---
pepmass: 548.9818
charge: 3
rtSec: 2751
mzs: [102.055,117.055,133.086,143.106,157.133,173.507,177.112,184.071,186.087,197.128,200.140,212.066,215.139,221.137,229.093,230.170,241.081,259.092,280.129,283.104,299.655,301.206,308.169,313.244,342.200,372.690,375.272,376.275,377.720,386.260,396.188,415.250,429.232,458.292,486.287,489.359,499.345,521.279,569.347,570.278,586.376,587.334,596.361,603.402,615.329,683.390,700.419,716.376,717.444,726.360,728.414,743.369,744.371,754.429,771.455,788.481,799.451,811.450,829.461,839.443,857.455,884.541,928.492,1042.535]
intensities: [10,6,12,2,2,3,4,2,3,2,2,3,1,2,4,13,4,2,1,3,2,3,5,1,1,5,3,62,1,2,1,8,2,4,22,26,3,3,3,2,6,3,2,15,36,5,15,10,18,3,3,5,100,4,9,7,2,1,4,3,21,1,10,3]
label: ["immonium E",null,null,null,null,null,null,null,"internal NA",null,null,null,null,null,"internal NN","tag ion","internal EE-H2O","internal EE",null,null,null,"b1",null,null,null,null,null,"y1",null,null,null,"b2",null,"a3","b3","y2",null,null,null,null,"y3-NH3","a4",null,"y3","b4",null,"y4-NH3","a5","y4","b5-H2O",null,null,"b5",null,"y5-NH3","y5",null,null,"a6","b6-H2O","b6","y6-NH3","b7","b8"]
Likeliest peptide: [TMT6plex]-ANAEELANNLK[TMT6plex]
Estimated confidence: near certain
Mods: a TMT 6/10/11-plex tag on the N-terminus and a TMT 6/10/11-plex tag on K11; Calculated mass: 1643.9248 Da; Share of listed intensity explained: 81%; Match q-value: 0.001; Taxon: Homo sapiens; Observed mass: 1643.924 Da; Residues whose order the peaks leave open: none

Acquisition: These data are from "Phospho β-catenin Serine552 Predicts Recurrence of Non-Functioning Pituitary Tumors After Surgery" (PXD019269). Origin (species): Homo sapiens. Phosphoproteomic comparison of non-functioning pituitary neuroendocrine tumours grouped as non-invasive/non-recurrent, invasive and recurrent, aiming to find phosphorylation markers of recurrence after surgery. Tumour lysates were pooled per subgroup, TMT 4-plex labelled, combined, fractionated into 12 fractions and each fraction run in duplicate. Sample conditions: material: pituitary tumour tissue; clinical group: non-functioning pituitary tumour; extract: TiO2 phosphopeptide enrichment; tmt channels: non-invasive/non-recurrent (126), invasive (127, 129), recurrent (130); fraction: bRPLC fraction 7. Peptides were produced with trypsin as the protease. Instrument: LTQ Orbitrap; fragmentation: HCD.